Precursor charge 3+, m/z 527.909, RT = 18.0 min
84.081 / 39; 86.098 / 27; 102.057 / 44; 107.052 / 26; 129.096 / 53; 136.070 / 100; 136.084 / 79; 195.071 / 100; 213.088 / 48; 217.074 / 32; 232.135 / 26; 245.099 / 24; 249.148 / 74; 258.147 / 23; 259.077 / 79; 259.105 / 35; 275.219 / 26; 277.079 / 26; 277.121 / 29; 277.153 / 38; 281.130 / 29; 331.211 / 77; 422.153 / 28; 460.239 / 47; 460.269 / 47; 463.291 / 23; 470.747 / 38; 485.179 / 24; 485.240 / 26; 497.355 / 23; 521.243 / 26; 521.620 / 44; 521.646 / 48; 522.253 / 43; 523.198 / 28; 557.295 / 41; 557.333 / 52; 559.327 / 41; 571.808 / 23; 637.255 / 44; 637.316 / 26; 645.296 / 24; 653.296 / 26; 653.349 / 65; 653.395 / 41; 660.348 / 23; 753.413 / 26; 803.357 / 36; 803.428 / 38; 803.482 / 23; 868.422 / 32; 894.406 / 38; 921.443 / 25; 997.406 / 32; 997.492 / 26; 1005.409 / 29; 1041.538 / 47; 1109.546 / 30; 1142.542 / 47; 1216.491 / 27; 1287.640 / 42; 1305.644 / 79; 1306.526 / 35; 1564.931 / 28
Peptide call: EM(+15.99)YTTHEDVEVGR (99%)
Bond coverage: 8 of 12
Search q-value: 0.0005
Observed mass: 1580.705 Da
Stretches of unproven order: E1-M2, T5-H6, E7-D8, G12-R13
What each peak is:
  1305.644 y11
  259.077 b2-H2O
  331.211 y3
  213.088 b2-CH4SO
  1041.538 y9
  460.239 y4
  1142.542 y10
  102.057 a1
  1287.640 y11-H2O
  559.327 y5
  803.357 y7
  422.153 b3-H2O
  523.198 b4-H2O
  232.135 y2
  277.079 b2
  521.243 y9++
  653.296 y11++

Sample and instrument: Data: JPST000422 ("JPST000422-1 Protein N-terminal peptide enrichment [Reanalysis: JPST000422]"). Development of CHAMP, a method enriching protein N-terminal peptides by TrypN digestion followed by strong cation exchange chromatography without chemical derivatization. These runs are gradient SCX fractions of TrypN-digested HEK293T cell lysate peptides, each analysed by nanoLC-MS/MS to map where N-terminal and internal peptides elute. Sample conditions: run type: fraction series; organism: Homo sapiens; strain: HEK293T; material: cells; extract: TrypN digest, SCX salt gradient fractionation; fraction: SCX fraction 30. Digestion enzyme: trypsin. Spectra from Orbitrap Fusion Lumos.